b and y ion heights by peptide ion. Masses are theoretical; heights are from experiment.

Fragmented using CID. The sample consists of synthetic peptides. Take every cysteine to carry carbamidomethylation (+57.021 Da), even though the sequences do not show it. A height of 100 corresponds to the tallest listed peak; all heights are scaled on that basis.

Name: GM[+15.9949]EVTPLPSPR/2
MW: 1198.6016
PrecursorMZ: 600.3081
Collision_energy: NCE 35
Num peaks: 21
175.119 1 y1
205.064 7 b2
272.172 4 y2
334.107 11 b3
359.204 3 y3
384.224 1 y7^2
433.175 25 b4
456.257 53 y4
498.280 3 y9^2
534.223 49 b5
569.341 2 y5
571.797 1 y10^2
631.276 1 b6
666.393 100 y6
744.360 38 b7
767.441 69 y7
841.412 3 b8
866.509 14 y8
928.444 6 b9
995.552 17 y9
1025.497 1 b10

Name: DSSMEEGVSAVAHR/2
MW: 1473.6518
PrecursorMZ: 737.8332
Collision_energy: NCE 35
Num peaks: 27
290.098 4 b3
312.178 11 y2
370.214 1 y7^2
383.215 41 y3
421.139 3 b4
463.246 5 y9^2
482.283 22 y4
527.767 11 y10^2
550.181 11 b5
553.320 29 y5
593.288 14 y11^2
636.804 26 y12^2
640.353 100 y6
650.777 4 b13^2
679.224 15 b6
680.320 50 y13^2
796.442 66 y8
835.314 19 b8
922.346 7 b9
925.485 53 y9
993.383 7 b10
1054.528 30 y10
1092.451 8 b11
1163.489 4 b12
1185.568 4 y11
1272.600 2 y12
1300.547 14 b13

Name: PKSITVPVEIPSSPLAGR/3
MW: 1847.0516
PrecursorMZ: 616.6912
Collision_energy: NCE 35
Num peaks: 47
175.119 1 y1
208.634 1 y4^2
226.155 1 b2
232.140 1 y2
257.161 1 y5^2
264.163 1 b5^2
300.677 1 y6^2
303.178 2 y3
313.187 1 b3
344.193 1 y7^2
362.224 1 b7^2
392.719 60 y8^2
416.262 2 y4
426.271 2 b4
449.261 8 y9^2
476.279 9 b9^2
513.314 13 y5
527.319 3 b5
532.821 27 b10^2
563.317 1 y11^2
581.348 3 b11^2
600.346 8 y6
611.843 1 y12^2
624.864 1 b12^2
626.387 17 b6
661.377 2 y13^2
668.380 4 b13^2
687.378 11 y7
711.901 1 y14^2
723.440 2 b7
768.443 1 y15^2
784.431 100 y8
808.967 1 b16^2
811.959 1 y16^2
822.508 4 b8
837.477 2 b17^2
897.515 5 y9
951.551 15 b9
1026.558 3 y10
1064.635 30 b10
1125.626 1 y11
1161.688 1 b11
1222.679 1 y12
1248.720 1 b12
1321.747 1 y13
1335.752 1 b13
1422.795 1 y14

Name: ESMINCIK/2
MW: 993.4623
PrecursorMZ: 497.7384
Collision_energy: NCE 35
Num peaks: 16
147.113 3 y1
217.082 2 b2
260.197 3 y2
324.181 1 y5^2
348.122 2 b3
389.701 11 y6^2
420.228 21 y3
433.217 2 y7^2
461.206 2 b4
534.270 100 y4
575.249 1 b5
647.354 22 y5
735.280 1 b6
778.395 6 y6
848.364 1 b7
865.427 1 y7

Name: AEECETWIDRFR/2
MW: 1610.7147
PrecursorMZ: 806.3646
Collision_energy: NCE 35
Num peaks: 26
322.187 25 y2
330.130 3 b3
446.743 2 y6^2
478.288 64 y3
490.160 2 b4
497.267 19 y7^2
561.788 2 y8^2
593.315 2 y4
619.203 5 b5
641.803 57 y9^2
645.775 1 b10^2
706.325 100 y10^2
706.399 100 y5
719.309 1 b11^2
720.250 5 b6
770.846 3 y11^2
892.479 3 y6
906.330 7 b7
993.526 6 y7
1019.414 5 b8
1122.569 1 y8
1134.441 8 b9
1282.600 1 y9
1290.542 7 b10
1411.642 1 y10
1437.610 7 b11

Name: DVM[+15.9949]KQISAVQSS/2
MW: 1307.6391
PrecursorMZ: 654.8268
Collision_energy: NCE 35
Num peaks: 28
193.082 1 y2
215.103 1 b2
321.140 34 y3
362.138 4 b3
366.191 1 b6^2
420.209 24 y4
445.226 5 b8^2
474.261 1 y9^2
490.233 3 b4
491.246 11 y5
494.760 25 b9^2
547.779 12 y10^2
558.790 33 b10^2
578.278 47 y6
597.313 1 y11^2
602.306 40 b11^2
618.292 7 b5
691.362 5 y7
731.376 74 b6
818.408 22 b7
819.421 11 y8
889.445 63 b8
947.516 5 y9
988.513 100 b9
1094.551 1 y10
1116.572 13 b10
1193.620 1 y11
1203.604 1 b11